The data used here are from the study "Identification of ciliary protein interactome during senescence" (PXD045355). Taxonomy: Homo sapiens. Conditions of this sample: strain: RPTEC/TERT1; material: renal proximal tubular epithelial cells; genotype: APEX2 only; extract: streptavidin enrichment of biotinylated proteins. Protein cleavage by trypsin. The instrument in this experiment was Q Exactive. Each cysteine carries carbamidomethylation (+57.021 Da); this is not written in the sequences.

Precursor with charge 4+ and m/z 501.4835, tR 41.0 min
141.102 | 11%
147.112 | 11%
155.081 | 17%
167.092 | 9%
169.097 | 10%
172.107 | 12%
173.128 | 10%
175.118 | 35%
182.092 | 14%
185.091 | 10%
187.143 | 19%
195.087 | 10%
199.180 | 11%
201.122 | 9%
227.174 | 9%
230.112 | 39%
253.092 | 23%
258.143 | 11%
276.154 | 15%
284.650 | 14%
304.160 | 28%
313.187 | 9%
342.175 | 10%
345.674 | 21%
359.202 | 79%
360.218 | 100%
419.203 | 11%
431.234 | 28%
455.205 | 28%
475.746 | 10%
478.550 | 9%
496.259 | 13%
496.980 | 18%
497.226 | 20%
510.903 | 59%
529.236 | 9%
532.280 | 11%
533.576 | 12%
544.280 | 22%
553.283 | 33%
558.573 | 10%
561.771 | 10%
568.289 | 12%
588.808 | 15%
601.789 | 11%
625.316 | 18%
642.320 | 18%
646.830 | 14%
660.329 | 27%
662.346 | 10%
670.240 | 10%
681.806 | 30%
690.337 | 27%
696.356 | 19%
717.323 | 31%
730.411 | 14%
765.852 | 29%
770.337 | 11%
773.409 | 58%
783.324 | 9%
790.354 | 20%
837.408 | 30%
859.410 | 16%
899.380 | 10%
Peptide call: QALCPACDHLFHGHPSR - 0.99
Modifications: only the fixed ones; Molecular formula: C85H127N29O24S2; Calculated mass: 2001.9050 Da; Explained intensity: 50%; Bond coverage: 13 of 16; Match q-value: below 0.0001; Measured neutral mass: 2001.905 Da; Residues the ladder does not order: Q1-L3, P15-S16
Fragment matches: 141.10 (PA-CO internal), 167.09 (HG-CO internal), 169.10 (PA internal), 172.11 (a2), 175.12 (y1), 182.09 (b2-H2O), 185.09 (PS internal), 195.09 (HG internal), 253.09 (DH internal), 313.19 (b3), 342.18 (y3-NH3), 345.67 (y6^2), 359.20 (y3), 419.20 (y7^2), 455.21 (b4-H2O), 475.75 (y8^2), 478.55 (y12^3), 496.26 (y4), 496.98 (precursor-H2O^4), 497.23 (precursor-NH3^4), 510.90 (y13^3), 544.28 (y9^2), 553.28 (y5), 601.79 (y10^2), 681.81 (y11^2), 690.34 (y6), 717.32 (y12^2), 765.85 (y13^2), 783.32 (b7-H2O), 837.41 (y7)